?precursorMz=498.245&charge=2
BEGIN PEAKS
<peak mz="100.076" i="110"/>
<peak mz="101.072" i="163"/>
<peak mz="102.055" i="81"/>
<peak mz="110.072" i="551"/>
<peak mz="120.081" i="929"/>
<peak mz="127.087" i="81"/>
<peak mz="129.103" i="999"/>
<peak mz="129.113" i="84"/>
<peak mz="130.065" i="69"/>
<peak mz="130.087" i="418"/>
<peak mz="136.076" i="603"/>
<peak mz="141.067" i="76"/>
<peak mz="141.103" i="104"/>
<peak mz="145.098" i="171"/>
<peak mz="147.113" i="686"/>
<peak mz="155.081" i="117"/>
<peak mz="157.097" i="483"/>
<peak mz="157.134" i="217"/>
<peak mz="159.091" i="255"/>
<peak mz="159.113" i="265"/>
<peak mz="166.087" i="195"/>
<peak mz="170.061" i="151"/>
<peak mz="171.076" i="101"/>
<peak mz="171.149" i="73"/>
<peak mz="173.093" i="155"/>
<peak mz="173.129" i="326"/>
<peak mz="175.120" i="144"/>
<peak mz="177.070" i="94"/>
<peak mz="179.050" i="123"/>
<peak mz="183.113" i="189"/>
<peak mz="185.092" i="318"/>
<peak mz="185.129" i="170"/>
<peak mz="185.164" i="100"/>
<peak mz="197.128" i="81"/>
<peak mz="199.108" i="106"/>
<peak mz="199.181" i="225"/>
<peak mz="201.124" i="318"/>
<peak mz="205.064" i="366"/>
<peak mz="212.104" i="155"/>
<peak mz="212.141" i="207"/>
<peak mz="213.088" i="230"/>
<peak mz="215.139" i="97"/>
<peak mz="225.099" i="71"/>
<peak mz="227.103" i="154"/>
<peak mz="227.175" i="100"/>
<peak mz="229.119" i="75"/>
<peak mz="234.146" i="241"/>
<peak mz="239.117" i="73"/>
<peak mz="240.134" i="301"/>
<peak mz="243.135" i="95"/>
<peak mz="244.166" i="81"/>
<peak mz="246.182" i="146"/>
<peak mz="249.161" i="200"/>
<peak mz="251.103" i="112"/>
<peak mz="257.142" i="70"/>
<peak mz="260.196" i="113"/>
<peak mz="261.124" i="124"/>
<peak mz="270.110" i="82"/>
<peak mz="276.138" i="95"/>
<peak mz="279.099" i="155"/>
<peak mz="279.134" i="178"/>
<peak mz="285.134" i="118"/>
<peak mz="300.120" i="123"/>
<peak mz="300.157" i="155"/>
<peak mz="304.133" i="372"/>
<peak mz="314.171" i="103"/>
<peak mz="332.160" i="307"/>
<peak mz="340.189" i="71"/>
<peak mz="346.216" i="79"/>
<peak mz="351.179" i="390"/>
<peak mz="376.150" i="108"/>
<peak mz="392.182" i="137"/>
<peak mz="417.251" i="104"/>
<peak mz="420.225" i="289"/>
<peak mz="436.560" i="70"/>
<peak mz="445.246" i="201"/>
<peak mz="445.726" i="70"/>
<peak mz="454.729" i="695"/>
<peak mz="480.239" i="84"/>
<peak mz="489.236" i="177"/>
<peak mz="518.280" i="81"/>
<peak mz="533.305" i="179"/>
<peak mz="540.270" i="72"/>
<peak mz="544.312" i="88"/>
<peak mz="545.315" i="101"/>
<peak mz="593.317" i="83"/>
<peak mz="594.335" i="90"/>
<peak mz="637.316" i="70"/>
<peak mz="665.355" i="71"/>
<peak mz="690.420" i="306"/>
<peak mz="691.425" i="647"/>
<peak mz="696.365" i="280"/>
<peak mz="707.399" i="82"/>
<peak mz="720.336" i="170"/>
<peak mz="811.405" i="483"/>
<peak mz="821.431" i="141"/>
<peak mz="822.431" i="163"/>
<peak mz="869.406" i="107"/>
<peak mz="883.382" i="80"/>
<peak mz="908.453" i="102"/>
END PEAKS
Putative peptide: SPDYLWSK - high, 99%
Chemical formula: C47H66N10O14 | Intensity explained: 33% | Backbone bonds with an ion: 7 of 7 | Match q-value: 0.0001 | Stretches of unproven order: none
Annotated peaks: 129.103: y1-H2O+, 130.087: y1-NH3+, 136.076: immonium Y, 147.113: y1+, 157.097: a2+, 159.091: immonium W, 185.092: b2+, 234.146: y2+, 300.120: b3+, 376.150: internal PDY, 392.182: internal DYL, 420.225: y3+, 445.726: y7-H2O++, 454.729: y7++, 489.236: prec-H2O++, 533.305: y4+, 696.365: y5+, 811.405: y6+, 908.453: y7+

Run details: Enzyme used for proteolysis: trypsin. Fragment ions were generated by HCD.